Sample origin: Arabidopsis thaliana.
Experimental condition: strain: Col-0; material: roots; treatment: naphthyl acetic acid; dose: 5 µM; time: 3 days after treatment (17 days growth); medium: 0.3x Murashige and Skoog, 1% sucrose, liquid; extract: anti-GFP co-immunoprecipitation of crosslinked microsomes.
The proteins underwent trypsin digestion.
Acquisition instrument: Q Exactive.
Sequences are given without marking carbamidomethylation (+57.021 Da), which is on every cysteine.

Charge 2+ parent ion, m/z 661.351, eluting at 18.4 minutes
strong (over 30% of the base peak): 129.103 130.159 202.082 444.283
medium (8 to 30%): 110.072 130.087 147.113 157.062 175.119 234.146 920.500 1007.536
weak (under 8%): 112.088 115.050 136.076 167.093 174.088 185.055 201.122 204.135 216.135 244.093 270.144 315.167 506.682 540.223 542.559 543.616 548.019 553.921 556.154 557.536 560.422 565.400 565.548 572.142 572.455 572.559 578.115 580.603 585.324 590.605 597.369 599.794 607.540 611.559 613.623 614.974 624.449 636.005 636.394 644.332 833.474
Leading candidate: SNISSSSSKPISK - 0.99
Calculated monoisotopic mass: 1320.6885 Da; Share of listed intensity explained: 57%; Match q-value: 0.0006; Protein match: Glucuronoxylan 4-O-methyltransferase 3 (GXM3, Q9LQ32); Observed mass: 1320.687 Da
Fragment matches: [(147.113, "y1"), (234.146, "y2"), (444.283, "y4"), (833.474, "y8"), (920.500, "y9"), (1007.536, "y10"), (202.082, "b2"), (315.167, "b3"), (129.103, "y1-18"), (130.087, "y1-17"), (216.135, "y2-18"), (185.055, "b2-17"), (174.088, "a2"), (201.122, "internal IS")]